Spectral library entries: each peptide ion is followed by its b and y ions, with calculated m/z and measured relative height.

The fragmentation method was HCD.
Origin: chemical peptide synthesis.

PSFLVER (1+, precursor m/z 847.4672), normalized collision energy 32
<peaks>
175.119 <100> = y1
185.092 <13> = b2
304.162 <15> = y2
332.160 <86> = b3
403.230 <7> = y3
445.245 <99> = b4
516.314 <23> = y4
544.313 <37> = b5
663.382 <7> = y5
673.356 <16> = b6
750.414 <6> = y6
</peaks>

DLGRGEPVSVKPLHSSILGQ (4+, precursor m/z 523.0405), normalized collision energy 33
<peaks>
147.076 <59> = y1
204.098 <41> = y2
229.118 <8> = b2
314.656 <5> = b6^2
363.182 <28> = b7^2
412.717 <10> = b8^2
442.241 <3> = b4
456.233 <10> = b9^2
495.944 <41> = b14^3
524.955 <62> = b15^3
553.965 <100> = b16^3
591.660 <15> = b17^3
618.341 <3> = b12^2
628.305 <31> = b6
648.362 <8> = b19^3
674.883 <8> = b13^2
725.358 <5> = b7
743.412 <21> = b14^2
786.928 <5> = b15^2
824.426 <13> = b8
830.444 <26> = b16^2
886.986 <15> = b17^2
911.458 <8> = b9
1010.527 <13> = b10
</peaks>

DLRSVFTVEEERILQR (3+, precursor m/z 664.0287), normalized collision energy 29
<peaks>
175.119 <44> = y1
229.118 <11> = b2
343.227 <44> = y5^2
407.748 <100> = y6^2
472.270 <44> = y7^2
710.383 <11> = y11^2
759.917 <33> = y12^2
803.433 <78> = y13^2
819.436 <22> = b7
844.454 <33> = b14^2
881.484 <33> = y14^2
908.484 <67> = b15^2
1047.547 <33> = b9
1176.589 <11> = b10
</peaks>

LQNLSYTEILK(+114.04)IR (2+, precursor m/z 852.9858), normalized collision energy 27
<peaks>
175.119 <16> = y1
242.150 <44> = b2
288.203 <14> = y2
356.193 <46> = b3
469.277 <15> = b4
530.341 <20> = y3
556.309 <6> = b5
643.425 <22> = y4
719.372 <3> = b6
732.414 <8> = y11^2
756.509 <16> = y5
796.444 <6> = y12^2
820.420 <4> = b7
885.552 <20> = y6
949.463 <6> = b8
986.599 <52> = y7
1062.547 <4> = b9
1149.663 <50> = y8
1236.695 <100> = y9
1349.779 <20> = y10
1463.822 <41> = y11
</peaks>

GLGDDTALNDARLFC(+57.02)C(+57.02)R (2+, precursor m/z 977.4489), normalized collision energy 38
<peaks>
171.113 <21> = b2
175.119 <100> = y1
228.134 <13> = b3
335.150 <16> = y2
343.161 <11> = b4
495.180 <25> = y3
549.253 <3> = y8^2
606.274 <5> = y9^2
630.273 <5> = b7
642.249 <33> = y4
698.335 <5> = y11^2
743.357 <5> = b8
748.858 <95> = y12^2
755.333 <49> = y5
806.372 <49> = y13^2
982.471 <14> = y7
</peaks>

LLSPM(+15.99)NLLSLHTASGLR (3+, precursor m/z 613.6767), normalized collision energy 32
<peaks>
175.119 <25> = y1
227.175 <100> = b2
288.203 <3> = y2
314.207 <28> = b3
345.224 <6> = y3
371.204 <27> = y7^2
411.260 <3> = b4
427.746 <5> = y8^2
432.257 <18> = y4
471.262 <18> = y9^2
503.294 <51> = y5
527.804 <23> = y10^2
584.346 <10> = y11^2
604.341 <72> = y6
641.367 <24> = y12^2
672.339 <9> = b6
714.885 <20> = y13^2
741.400 <57> = y7
763.411 <46> = y14^2
785.423 <5> = b7
806.927 <30> = y15^2
854.484 <22> = y8
863.469 <3> = y16^2
941.516 <58> = y9
1054.600 <37> = y10
1167.684 <9> = y11
1281.727 <10> = y12
</peaks>

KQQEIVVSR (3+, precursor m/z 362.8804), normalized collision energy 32
<peaks>
175.119 <90> = y1
257.161 <9> = b2
262.151 <37> = y2
361.219 <100> = y3
385.219 <19> = b3
460.288 <100> = y4
514.262 <46> = b4
573.372 <7> = y5
627.346 <15> = b5
</peaks>

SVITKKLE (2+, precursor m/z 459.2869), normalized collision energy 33
<peaks>
148.060 <21> = y1
187.108 <82> = b2
261.145 <8> = y2
300.192 <7> = b3
309.695 <8> = y5^2
366.237 <62> = y6^2
385.760 <1> = b7^2
389.239 <70> = y3
415.771 <12> = y7^2
517.334 <50> = y4
529.334 <1> = b5
618.382 <100> = y5
657.429 <5> = b6
731.466 <77> = y6
770.513 <5> = b7
</peaks>

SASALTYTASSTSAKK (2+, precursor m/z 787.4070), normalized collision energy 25
<peaks>
147.113 <10> = y1
159.076 <3> = b2
246.108 <6> = b3
275.208 <6> = y2
317.146 <25> = b4
346.245 <2> = y3
430.230 <30> = b5
433.277 <3> = y4
531.277 <19> = b6
534.325 <2> = y5
572.796 <9> = y11^2
621.357 <11> = y6
629.338 <18> = y12^2
664.856 <20> = y13^2
694.341 <7> = b7
708.389 <71> = y7
779.426 <33> = y8
795.388 <4> = b8
880.473 <64> = y9
1043.537 <69> = y10
1144.584 <100> = y11
1257.668 <23> = y12
1328.706 <3> = y13
</peaks>

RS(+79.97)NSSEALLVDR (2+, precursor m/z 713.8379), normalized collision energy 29
<peaks>
175.119 <100> = y1
290.146 <10> = y2
324.107 <42> = b2
389.214 <25> = y3
438.150 <6> = b3
502.298 <16> = y4
615.382 <11> = y5
686.420 <29> = y6
741.256 <8> = b6
812.293 <9> = b7
815.462 <14> = y7
902.494 <19> = y8
925.378 <28> = b8
989.526 <15> = y9
1038.462 <25> = b9
1103.569 <47> = y10
1137.530 <16> = b10
1252.557 <37> = b11
</peaks>

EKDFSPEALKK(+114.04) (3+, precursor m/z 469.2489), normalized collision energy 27
<peaks>
251.671 <3> = y3^2
258.145 <4> = b2
287.190 <7> = y4^2
304.140 <2> = b5^2
352.666 <4> = b6^2
373.172 <4> = b3
389.251 <40> = y2
400.237 <90> = y6^2
417.187 <3> = b7^2
443.753 <4> = y7^2
452.706 <2> = b8^2
502.335 <50> = y3
520.240 <3> = b4
573.372 <100> = y4
607.272 <29> = b5
638.848 <2> = y10^2
702.414 <38> = y5
799.467 <26> = y6
833.368 <13> = b7
904.405 <6> = b8
</peaks>

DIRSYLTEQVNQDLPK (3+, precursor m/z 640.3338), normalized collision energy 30
<peaks>
147.113 <17> = y1
229.118 <5> = b2
244.166 <71> = y2
357.250 <11> = y3
407.227 <3> = y7^2
425.227 <14> = b7^2
472.277 <10> = y4
600.335 <14> = y5
603.312 <5> = b10^2
635.315 <38> = b5
714.378 <100> = y6
724.362 <4> = b12^2
748.399 <73> = b6
813.446 <60> = y7
849.446 <50> = b7
941.505 <35> = y8
978.489 <46> = b8
1070.548 <14> = y9
1106.548 <47> = b9
1171.595 <4> = y10
1205.616 <11> = b10
</peaks>